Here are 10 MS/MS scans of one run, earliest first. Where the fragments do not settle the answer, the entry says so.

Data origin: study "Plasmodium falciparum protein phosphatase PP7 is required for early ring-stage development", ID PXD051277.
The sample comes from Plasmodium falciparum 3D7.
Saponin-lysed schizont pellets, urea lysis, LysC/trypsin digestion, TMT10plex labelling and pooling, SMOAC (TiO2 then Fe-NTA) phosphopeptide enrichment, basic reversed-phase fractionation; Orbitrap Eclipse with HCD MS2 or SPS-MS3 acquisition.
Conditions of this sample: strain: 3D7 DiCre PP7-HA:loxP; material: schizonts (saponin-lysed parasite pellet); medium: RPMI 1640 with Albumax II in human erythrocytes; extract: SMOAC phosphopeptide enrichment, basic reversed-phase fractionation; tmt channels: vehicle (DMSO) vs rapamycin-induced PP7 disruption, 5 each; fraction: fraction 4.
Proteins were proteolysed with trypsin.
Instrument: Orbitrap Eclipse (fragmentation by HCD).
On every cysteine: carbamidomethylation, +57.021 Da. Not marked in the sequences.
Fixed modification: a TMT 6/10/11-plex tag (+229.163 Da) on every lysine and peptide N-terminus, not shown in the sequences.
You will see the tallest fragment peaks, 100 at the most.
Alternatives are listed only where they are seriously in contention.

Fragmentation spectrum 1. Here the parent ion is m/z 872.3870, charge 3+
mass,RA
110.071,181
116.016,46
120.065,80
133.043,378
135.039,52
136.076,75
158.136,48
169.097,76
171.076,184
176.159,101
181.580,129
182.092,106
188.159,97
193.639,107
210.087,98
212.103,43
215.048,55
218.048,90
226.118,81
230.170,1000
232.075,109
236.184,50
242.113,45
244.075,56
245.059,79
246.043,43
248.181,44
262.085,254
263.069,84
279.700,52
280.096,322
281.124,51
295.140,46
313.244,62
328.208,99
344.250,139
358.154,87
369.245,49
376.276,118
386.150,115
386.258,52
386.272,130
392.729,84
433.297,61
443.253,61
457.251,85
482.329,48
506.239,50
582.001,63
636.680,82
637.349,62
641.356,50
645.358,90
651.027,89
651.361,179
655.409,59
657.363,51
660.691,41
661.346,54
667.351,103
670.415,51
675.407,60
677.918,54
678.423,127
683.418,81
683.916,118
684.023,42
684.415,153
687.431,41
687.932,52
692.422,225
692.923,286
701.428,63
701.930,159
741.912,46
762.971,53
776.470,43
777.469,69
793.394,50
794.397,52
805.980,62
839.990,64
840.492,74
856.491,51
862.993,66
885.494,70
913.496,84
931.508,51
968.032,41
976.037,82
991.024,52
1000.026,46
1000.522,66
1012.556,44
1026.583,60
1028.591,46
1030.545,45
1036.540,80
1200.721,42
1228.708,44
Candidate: RLSS[Phospho]EEIKPAGCCS[Phospho]AACT [moderate]; RLS[Phospho]SEEIKPAGCCS[Phospho]AACT [very low]
Localization is not certain.
Annotated peaks (top candidate): y1+ = 120.065 | immonium C(cam) = 133.043 | b1++ = 193.639 | whole tag = 230.170 | y2-H2O+ = 262.085 | y2+ = 280.096 | b4-H3PO4++ = 328.208 | b1+ = 386.272 | b5-H3PO4++ = 392.729 | b6-H3PO4++ = 457.251 | b2-NH3+ = 482.329 | b6++ = 506.239 | b4-H3PO4+ = 655.409 | b8-H3PO4++ = 692.422 | b8-H3PO4++ isotope = 692.923 | b10-H3PO4++ = 776.470 | b6-H3PO4+ = 913.496 | b7-H3PO4+ = 1026.583

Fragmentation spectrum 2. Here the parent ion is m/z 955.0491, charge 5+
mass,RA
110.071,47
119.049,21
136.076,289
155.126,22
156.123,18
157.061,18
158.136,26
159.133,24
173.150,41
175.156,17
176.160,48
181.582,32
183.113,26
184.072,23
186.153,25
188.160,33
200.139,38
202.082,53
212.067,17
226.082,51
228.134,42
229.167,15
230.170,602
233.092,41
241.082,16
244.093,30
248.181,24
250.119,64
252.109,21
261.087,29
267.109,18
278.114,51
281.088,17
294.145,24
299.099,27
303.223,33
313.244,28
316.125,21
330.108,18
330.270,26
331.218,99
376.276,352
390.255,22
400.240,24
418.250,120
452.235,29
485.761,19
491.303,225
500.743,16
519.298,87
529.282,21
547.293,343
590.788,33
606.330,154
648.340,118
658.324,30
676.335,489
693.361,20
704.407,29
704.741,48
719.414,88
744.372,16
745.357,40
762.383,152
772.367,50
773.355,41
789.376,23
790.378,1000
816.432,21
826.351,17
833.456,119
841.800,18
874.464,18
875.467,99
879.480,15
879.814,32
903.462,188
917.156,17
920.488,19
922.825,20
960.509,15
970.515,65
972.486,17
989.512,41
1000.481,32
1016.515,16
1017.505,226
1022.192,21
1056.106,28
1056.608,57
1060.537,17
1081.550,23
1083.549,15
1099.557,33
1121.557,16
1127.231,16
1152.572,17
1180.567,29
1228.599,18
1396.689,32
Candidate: TSEENINYNS[Phospho]NNSNENSVQDKKS[Phospho]VEEHNIDDK [very low]; TSEENINYNSNNS[Phospho]NENSVQDKKS[Phospho]VEEHNIDDK [very low]; TSEENINYNSNNSNENS[Phospho]VQDKKS[Phospho]VEEHNIDDK [very low]
Localization is not certain.
Annotated peaks (top candidate): immonium H = 110.071 | immonium Y = 136.076 | internal-NS-H2O = 184.072 | internal-NI-CO = 200.139 | internal-NS = 202.082 | internal-EN-H2O = 226.082 | internal-NI = 228.134 | whole tag = 230.170 | internal-EN = 244.093 | internal-NY-CO = 250.119 | internal-HN = 252.109 | internal-EH = 267.109 | internal-NY = 278.114 | a1+ = 303.223 | internal-NNS = 316.125 | b1+ = 331.218 | y1+ = 376.276 | a2+ = 390.255 | b2-H2O+ = 400.240 | b2+ = 418.250 | y6++ = 485.761 | y2+ = 491.303 | a3+ = 519.298 | b3-H2O+ = 529.282 | b3+ = 547.293 | y3+ = 606.330 | a4+ = 648.340 | b4-H2O+ = 658.324 | b4+ = 676.335 | y4+ = 719.414 | a5+ = 762.383 | b5-H2O+ = 772.367 | b5-NH3+ = 773.355 | b5+ = 790.378 | y5-NH3+ = 816.432 | y5+ = 833.456 | a6+ = 875.467 | b6+ = 903.462 | y6+ = 970.515 | a7+ = 989.512 | b7-NH3+ = 1000.481 | b7+ = 1017.505 | y12-H3PO4++ = 1056.106 | y12-H3PO4++ isotope = 1056.608 | y7-H2O+ = 1081.550 | y7+ = 1099.557 | a8+ = 1152.572 | b8+ = 1180.567 | y8+ = 1228.599 | y10-H3PO4+ = 1396.689

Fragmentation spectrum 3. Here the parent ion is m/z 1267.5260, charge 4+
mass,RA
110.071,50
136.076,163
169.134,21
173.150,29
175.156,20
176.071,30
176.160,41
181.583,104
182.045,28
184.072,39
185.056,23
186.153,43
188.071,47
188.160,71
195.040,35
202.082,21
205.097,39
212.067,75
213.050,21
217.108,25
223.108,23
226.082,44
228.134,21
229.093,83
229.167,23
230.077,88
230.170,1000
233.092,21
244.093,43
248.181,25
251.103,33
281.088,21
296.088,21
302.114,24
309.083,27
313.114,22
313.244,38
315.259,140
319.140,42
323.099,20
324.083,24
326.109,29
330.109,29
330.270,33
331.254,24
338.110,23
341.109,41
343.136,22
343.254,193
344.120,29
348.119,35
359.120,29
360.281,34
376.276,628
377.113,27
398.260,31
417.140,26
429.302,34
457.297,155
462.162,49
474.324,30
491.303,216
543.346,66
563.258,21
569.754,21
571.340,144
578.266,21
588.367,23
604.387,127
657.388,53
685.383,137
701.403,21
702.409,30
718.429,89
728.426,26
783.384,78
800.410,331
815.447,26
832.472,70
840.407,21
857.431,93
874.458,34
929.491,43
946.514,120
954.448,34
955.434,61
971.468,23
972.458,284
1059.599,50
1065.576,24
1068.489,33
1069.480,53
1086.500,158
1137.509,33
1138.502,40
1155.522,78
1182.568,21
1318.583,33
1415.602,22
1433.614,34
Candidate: LNNNDGDNS[Phospho]YDNENDM[Oxidation]INNDYNERHS[Phospho]GNNSYINNNLDK [very low]; LNNNDGDNS[Phospho]YDNENDM[Oxidation]INNDYNERHSGNNS[Phospho]YINNNLDK [very low]; LNNNDGDNS[Phospho]YDNENDM[Oxidation]INNDY[Phospho]NERHSGNNSYINNNLDK [very low]; LNNNDGDNS[Phospho]YDNENDM[Oxidation]INNDYNERHSGNNSY[Phospho]INNNLDK [very low]
Localization is not certain.
Annotated peaks (top candidate): immonium H = 110.071 | immonium Y = 136.076 | internal-NS-H2O = 184.072 | internal-NS = 202.082 | internal-SY-CO = 223.108 | internal-NE-H2O = 226.082 | internal-IN = 228.134 | internal-NN = 229.093 | internal-ND = 230.077 | whole tag = 230.170 | internal-SY-H2O = 233.092 | internal-NE = 244.093 | internal-SY = 251.103 | a1+ = 315.259 | internal-DNE-H2O = 341.109 | internal-NNN = 343.136 | b1+ = 343.254 | internal-NND = 344.120 | internal-DNE = 359.120 | y1+ = 376.276 | internal-NDM[Oxidation] = 377.113 | a2+ = 429.302 | b2+ = 457.297 | y2+ = 491.303 | a3+ = 543.346 | internal-YNER = 563.258 | b3+ = 571.340 | y3+ = 604.387 | a4+ = 657.388 | b4+ = 685.383 | y4-NH3+ = 701.403 | y4+ = 718.429 | b5-NH3+ = 783.384 | b5+ = 800.410 | y5-NH3+ = 815.447 | y5+ = 832.472 | b6-NH3+ = 840.407 | b6+ = 857.431 | y6-NH3+ = 929.491 | y6+ = 946.514 | b7-H2O+ = 954.448 | b7-NH3+ = 955.434 | b7+ = 972.458 | y7+ = 1059.599 | b8-H2O+ = 1068.489 | b8-NH3+ = 1069.480 | b8+ = 1086.500 | b9-H3PO4+ = 1155.522 | b10-H3PO4+ = 1318.583 | b11-H3PO4+ = 1433.614

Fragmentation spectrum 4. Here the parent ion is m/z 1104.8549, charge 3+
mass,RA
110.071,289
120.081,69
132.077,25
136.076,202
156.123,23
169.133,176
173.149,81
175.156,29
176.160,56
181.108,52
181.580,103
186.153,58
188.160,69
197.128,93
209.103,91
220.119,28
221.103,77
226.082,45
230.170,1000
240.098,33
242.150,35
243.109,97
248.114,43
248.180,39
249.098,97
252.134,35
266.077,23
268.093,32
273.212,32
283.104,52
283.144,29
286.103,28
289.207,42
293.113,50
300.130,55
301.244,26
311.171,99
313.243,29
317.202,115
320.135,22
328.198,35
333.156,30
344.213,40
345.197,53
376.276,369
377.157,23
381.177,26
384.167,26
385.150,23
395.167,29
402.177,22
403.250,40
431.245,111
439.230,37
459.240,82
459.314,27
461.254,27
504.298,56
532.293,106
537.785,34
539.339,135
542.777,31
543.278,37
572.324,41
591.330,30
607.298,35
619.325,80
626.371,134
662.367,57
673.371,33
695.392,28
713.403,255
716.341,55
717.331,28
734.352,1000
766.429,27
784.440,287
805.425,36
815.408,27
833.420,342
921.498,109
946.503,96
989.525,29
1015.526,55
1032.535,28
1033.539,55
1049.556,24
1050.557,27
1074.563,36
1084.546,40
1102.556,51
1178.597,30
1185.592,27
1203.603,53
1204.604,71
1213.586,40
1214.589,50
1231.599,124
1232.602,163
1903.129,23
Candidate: SNTSDVLSS[Phospho]EPVNQGFYEQHASSYK [moderate]; SNTSDVLSSEPVNQGFY[Phospho]EQHASSYK [very low]; SNTSDVLS[Phospho]SEPVNQGFYEQHASSYK [very low]
Localization is not certain.
Annotated peaks (top candidate): immonium H = 110.071 | immonium F = 120.081 | immonium Y = 136.076 | internal-PV-CO = 169.133 | internal-HA-CO = 181.108 | internal-PV = 197.128 | internal-HA = 209.103 | whole tag = 230.170 | internal-NQ = 243.109 | a1+ = 289.207 | internal-YE = 293.113 | internal-NQG = 300.130 | internal-PVN = 311.171 | b1+ = 317.202 | internal-QGF = 333.156 | y1+ = 376.276 | internal-EQH-H2O = 377.157 | internal-EQH = 395.167 | a2+ = 403.250 | b2+ = 431.245 | internal-PVNQ = 439.230 | y6++ = 461.254 | a3+ = 504.298 | b3+ = 532.293 | y2+ = 539.339 | a4+ = 591.330 | b4+ = 619.325 | y3+ = 626.371 | y4-H2O+ = 695.392 | y4+ = 713.403 | b5-H2O+ = 716.341 | b5-NH3+ = 717.331 | b5+ = 734.352 | y5-H2O+ = 766.429 | y5+ = 784.440 | a6+ = 805.425 | b6-H2O+ = 815.408 | b6+ = 833.420 | y6+ = 921.498 | b7+ = 946.503 | b8-H2O+ = 1015.526 | y7-NH3+ = 1032.535 | b8+ = 1033.539 | y7+ = 1049.556 | y7+ isotope = 1050.557 | b9-H3PO4+ = 1102.556 | y8+ = 1178.597 | b10-H3PO4+ = 1231.599 | b10-H3PO4+ isotope = 1232.602

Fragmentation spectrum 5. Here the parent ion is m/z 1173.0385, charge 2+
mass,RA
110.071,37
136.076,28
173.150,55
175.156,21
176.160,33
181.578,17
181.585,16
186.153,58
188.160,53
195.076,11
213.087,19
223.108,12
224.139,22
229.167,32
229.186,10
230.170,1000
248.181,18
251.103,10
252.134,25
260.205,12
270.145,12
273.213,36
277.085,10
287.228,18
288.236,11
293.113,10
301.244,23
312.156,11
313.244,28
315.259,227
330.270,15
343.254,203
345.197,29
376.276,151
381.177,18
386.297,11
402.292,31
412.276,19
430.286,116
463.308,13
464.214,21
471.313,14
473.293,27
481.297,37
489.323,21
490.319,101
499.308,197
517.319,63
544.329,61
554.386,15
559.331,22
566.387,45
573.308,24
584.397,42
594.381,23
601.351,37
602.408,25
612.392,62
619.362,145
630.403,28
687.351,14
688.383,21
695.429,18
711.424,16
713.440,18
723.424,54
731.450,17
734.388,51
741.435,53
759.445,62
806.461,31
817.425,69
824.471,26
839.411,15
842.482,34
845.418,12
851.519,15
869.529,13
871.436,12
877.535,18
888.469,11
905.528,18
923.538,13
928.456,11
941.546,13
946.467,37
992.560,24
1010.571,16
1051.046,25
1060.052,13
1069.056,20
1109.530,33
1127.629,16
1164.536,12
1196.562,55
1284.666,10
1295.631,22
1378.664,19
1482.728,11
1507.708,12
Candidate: ISSIEM[Oxidation]VS[Phospho]YEM[Oxidation]DENK [low]; ISSIEM[Oxidation]VSY[Phospho]EM[Oxidation]DENK [low]; ISS[Phospho]IEM[Oxidation]VSYEM[Oxidation]DENK [very low]
Localization is not certain.
Annotated peaks (top candidate): immonium Y = 136.076 | whole tag = 230.170 | a1+ = 315.259 | b1+ = 343.254 | y1+ = 376.276 | a2+ = 402.292 | b2-H2O+ = 412.276 | b2+ = 430.286 | y2-NH3+ = 473.293 | a3+ = 489.323 | y2+ = 490.319 | b3-H2O+ = 499.308 | b3+ = 517.319 | y3-H2O+ = 601.351 | a4+ = 602.408 | b4-H2O+ = 612.392 | y3+ = 619.362 | b4+ = 630.403 | a5+ = 731.450 | y4+ = 734.388 | b5-H2O+ = 741.435 | b5+ = 759.445 | y5-CH4SO+ = 817.425 | b6-CH4SO+ = 842.482 | b6-H2O+ = 888.469 | b7-CH4SO+ = 941.546 | y6-CH4SO+ = 946.467 | y7-CH4SO+ = 1109.530 | precursor-NH3++ = 1164.536

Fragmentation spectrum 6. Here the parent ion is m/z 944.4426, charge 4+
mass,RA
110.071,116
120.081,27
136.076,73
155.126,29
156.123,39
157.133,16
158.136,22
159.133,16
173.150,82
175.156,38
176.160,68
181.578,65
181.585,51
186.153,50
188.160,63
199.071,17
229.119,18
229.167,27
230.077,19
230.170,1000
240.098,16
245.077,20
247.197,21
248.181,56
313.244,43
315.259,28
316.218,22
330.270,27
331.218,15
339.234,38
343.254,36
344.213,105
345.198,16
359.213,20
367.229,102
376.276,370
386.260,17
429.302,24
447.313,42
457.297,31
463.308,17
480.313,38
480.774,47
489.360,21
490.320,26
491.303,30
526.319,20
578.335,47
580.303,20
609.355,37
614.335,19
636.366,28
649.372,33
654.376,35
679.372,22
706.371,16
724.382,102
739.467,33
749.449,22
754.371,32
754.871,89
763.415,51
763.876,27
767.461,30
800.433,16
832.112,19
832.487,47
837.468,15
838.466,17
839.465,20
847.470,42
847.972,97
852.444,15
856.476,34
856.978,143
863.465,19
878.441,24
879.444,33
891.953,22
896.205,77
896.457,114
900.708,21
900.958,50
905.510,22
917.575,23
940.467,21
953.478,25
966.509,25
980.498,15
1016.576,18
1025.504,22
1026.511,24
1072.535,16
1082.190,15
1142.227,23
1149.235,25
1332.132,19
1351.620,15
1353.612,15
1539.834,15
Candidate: HLEDLERSNS[Phospho]DIYS[Phospho]ESQKFDNASDK [very low]; HLEDLERSNS[Phospho]DIY[Phospho]SESQKFDNASDK [very low]; HLEDLERS[Phospho]NSDIYS[Phospho]ESQKFDNASDK [very low]; HLEDLERS[Phospho]NSDIY[Phospho]SESQKFDNASDK [very low]
Localization is not certain.
Annotated peaks (top candidate): immonium H = 110.071 | immonium F = 120.081 | immonium Y = 136.076 | whole tag = 230.170 | a1+ = 339.234 | b1+ = 367.229 | y1+ = 376.276 | b2+ = 480.313 | y2+ = 491.303 | y3+ = 578.335 | b3+ = 609.355 | y4+ = 649.372 | b4-H2O+ = 706.371 | b4+ = 724.382 | b11-H3PO4++ = 754.371 | y5+ = 763.415 | b5+ = 837.468 | y6+ = 878.441 | b6+ = 966.509 | y7+ = 1025.504 | y7+ isotope = 1026.511

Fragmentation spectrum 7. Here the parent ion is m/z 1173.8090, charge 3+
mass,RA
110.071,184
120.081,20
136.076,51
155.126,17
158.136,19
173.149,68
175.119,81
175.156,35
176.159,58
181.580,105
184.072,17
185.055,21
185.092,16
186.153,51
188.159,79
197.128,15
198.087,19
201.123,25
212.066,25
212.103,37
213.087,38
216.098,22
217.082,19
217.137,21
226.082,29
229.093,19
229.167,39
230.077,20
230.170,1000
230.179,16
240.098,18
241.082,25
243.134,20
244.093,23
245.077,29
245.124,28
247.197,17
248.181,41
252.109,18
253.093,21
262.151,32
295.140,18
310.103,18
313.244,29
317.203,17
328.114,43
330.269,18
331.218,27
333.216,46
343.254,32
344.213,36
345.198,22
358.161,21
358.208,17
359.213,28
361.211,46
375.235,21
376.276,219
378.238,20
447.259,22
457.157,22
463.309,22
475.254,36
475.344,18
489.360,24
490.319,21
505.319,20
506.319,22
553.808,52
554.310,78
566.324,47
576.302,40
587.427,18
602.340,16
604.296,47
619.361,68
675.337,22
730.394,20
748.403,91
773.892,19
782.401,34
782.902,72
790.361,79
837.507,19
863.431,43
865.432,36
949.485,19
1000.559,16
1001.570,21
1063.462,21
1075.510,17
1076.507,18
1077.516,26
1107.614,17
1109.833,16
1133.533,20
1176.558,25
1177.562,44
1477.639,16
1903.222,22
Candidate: MNEADSADS[Phospho]DDEKDS[Phospho]DTPDDELMISR [low]; MNEADS[Phospho]ADS[Phospho]DDEKDSDTPDDELMISR [very low]; MNEADSADSDDEKDS[Phospho]DT[Phospho]PDDELMISR [very low]; MNEADS[Phospho]ADSDDEKDS[Phospho]DTPDDELMISR [very low]
Localization is not certain.
Annotated peaks (top candidate): y1+ = 175.119 | whole tag = 230.170 | y2-NH3+ = 245.124 | y2+ = 262.151 | a1+ = 333.216 | y3-NH3+ = 358.208 | b1+ = 361.211 | y3+ = 375.235 | a2+ = 447.259 | b2+ = 475.254 | a3+ = 576.302 | y5-NH3+ = 602.340 | b3+ = 604.296 | y5+ = 619.361 | b4+ = 675.337 | y6-H2O+ = 730.394 | y6+ = 748.403 | b5+ = 790.361 | y7+ = 863.431 | b8+ = 1063.462 | y9+ = 1075.510 | y9+ isotope = 1076.507 | y10+ = 1176.558

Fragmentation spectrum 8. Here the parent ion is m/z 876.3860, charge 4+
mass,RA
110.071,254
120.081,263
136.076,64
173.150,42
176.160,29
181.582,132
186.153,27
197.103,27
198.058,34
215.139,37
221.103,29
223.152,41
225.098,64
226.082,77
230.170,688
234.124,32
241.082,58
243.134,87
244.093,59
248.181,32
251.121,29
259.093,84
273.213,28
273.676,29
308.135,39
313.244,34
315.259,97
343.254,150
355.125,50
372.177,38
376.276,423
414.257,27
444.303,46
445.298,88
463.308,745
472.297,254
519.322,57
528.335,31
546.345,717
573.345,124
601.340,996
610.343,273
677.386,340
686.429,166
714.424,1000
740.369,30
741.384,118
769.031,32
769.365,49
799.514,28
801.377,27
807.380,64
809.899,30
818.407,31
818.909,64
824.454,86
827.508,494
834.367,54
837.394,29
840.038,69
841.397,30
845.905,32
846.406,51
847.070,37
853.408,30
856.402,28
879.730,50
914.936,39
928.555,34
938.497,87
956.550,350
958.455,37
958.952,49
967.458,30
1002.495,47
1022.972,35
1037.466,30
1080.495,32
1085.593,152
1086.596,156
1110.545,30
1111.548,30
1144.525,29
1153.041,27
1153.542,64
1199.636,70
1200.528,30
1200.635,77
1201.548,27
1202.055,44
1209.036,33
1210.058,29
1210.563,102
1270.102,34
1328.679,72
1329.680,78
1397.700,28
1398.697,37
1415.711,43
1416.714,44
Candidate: LEEIIEENESHT[Phospho]ERT[Phospho]EGDNFMM[Oxidation]SK [high]; LEEIIEENES[Phospho]HTERT[Phospho]EGDNFMM[Oxidation]SK [very low]
Localization is not certain.
Bonds covered: 15 of 23
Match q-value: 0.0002
Residues whose order the peaks leave open: H11-D18, N19-F20
Annotated peaks (top candidate): immonium H = 110.071 | immonium F = 120.081 | internal-SH-CO = 197.103 | internal-EI-CO = 215.139 | y2-H2O++ = 223.152 | internal-SH = 225.098 | internal-EN-H2O = 226.082 | whole tag = 230.170 | internal-EE-H2O = 241.082 | internal-EI = 243.134 | internal-EN = 244.093 | internal-EE = 259.093 | a1+ = 315.259 | b1+ = 343.254 | internal-EEI = 372.177 | y1+ = 376.276 | a2+ = 444.303 | y2-H2O+ = 445.298 | y2+ = 463.308 | b2+ = 472.297 | y3-CH4SO+ = 546.345 | a3+ = 573.345 | b3+ = 601.340 | y3+ = 610.343 | y4-CH4SO+ = 677.386 | a4+ = 686.429 | b4+ = 714.424 | y4+ = 741.384 | a5+ = 799.514 | b12-H3PO4++ = 818.407 | y5-CH4SO+ = 824.454 | b5+ = 827.508 | a6+ = 928.555 | y6-CH4SO+ = 938.497 | b6+ = 956.550 | y6+ = 1002.495 | b7+ = 1085.593 | b7+ isotope = 1086.596 | y8-CH4SO+ = 1110.545 | y8-CH4SO+ isotope = 1111.548 | b17-H3PO4++ = 1144.525 | b8+ = 1199.636 | b8+ isotope = 1200.635 | b9+ = 1328.679 | b9+ isotope = 1329.680 | b10-H2O+ = 1397.700 | b10-NH3+ = 1398.697 | b10+ = 1415.711 | b10+ isotope = 1416.714

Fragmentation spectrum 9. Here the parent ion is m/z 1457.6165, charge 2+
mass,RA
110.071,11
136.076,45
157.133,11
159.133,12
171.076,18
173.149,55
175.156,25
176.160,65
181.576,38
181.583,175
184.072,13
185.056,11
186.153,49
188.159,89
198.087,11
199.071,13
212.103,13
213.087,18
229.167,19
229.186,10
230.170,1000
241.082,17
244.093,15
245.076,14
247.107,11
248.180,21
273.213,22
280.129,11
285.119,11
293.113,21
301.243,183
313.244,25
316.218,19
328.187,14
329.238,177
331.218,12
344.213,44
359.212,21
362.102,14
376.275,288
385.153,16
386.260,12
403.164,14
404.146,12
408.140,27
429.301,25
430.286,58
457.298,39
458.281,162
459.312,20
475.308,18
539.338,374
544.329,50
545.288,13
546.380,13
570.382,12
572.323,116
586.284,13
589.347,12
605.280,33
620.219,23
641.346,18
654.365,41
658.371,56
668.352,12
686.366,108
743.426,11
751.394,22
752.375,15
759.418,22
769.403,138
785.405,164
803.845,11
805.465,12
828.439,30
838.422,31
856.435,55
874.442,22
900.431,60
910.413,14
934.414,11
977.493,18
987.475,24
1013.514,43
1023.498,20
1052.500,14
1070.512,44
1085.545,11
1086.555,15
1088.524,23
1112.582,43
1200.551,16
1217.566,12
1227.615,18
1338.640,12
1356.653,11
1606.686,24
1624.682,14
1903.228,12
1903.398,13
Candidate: VENNTSMT[Phospho]EY[Phospho]EDVIDMDYK [low]; VENNT[Phospho]SMTEY[Phospho]EDVIDMDYK [very low]; VENNTS[Phospho]MTEY[Phospho]EDVIDMDYK [very low]
Localization is not certain.
Annotated peaks (top candidate): immonium Y = 136.076 | whole tag = 230.170 | internal-EN = 244.093 | internal-ED = 245.076 | a1+ = 301.243 | internal-DVI = 328.187 | b1+ = 329.238 | internal-DMD = 362.102 | y1+ = 376.275 | a2+ = 430.286 | b2+ = 458.281 | y2+ = 539.338 | a3+ = 544.329 | b3+ = 572.323 | y3+ = 654.365 | a4+ = 658.371 | b4-H2O+ = 668.352 | b4+ = 686.366 | b5-H2O+ = 769.403 | y4+ = 785.405 | b6-H2O+ = 856.435 | b6+ = 874.442 | y5+ = 900.431 | b7-H2O+ = 987.475 | y6+ = 1013.514 | b8-H3PO4+ = 1088.524 | y7+ = 1112.582 | b9-H3PO4+ = 1217.566 | y8+ = 1227.615 | y9-H2O+ = 1338.640 | y9+ = 1356.653

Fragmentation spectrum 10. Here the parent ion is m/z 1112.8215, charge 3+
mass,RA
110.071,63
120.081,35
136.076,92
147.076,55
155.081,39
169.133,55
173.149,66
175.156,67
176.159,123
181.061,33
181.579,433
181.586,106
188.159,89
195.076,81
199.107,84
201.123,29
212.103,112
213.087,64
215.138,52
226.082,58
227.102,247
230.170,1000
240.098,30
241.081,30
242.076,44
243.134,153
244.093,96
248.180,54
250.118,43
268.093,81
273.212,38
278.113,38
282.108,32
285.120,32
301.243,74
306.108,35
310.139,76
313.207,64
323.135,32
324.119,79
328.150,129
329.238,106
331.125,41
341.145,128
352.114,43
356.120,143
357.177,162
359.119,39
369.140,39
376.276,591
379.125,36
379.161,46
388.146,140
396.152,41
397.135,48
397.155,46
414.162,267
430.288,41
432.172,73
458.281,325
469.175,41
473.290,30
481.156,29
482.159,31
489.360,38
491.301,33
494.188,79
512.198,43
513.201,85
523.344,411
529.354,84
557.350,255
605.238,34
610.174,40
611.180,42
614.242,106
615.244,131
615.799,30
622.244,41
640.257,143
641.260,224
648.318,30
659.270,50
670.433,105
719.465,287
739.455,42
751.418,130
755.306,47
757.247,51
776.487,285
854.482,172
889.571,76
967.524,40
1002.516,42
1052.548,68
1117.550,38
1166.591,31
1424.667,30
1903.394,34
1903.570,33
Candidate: VEVLS[Phospho]DM[Oxidation]DNEENYMNS[Phospho]GDLGPVFK [moderate]; VEVLS[Phospho]DM[Oxidation]DNEENY[Phospho]MNSGDLGPVFK [very low]
Localization is not certain.
Annotated peaks (top candidate): immonium F = 120.081 | immonium Y = 136.076 | whole tag = 230.170 | a1+ = 301.243 | b1+ = 329.238 | internal-DNE = 359.119 | y1+ = 376.276 | a2+ = 430.288 | b2+ = 458.281 | y2+ = 523.344 | a3+ = 529.354 | b3+ = 557.350 | b4+ = 670.433 | y4+ = 719.465 | b5-H3PO4+ = 739.455 | y5+ = 776.487 | b6-H3PO4+ = 854.482 | y6+ = 889.571